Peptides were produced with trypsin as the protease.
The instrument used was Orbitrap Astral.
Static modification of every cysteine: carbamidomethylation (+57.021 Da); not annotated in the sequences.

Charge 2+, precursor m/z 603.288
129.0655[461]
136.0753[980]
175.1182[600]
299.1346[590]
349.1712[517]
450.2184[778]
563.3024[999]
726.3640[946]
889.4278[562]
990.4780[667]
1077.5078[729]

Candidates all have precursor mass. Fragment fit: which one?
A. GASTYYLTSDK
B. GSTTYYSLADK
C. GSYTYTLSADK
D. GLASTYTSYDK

GASTYYLTSDK, candidate A.

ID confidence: 0.99
Labelled peaks:
mz,ion
129.0655,b(2)+
136.0753,Y immonium
299.1346,b(4)-H2O+
349.1712,y(3)+
450.2184,y(4)+
563.3024,y(5)+
726.3640,y(6)+
889.4278,y(7)+
990.4780,y(8)+
1077.5078,y(9)+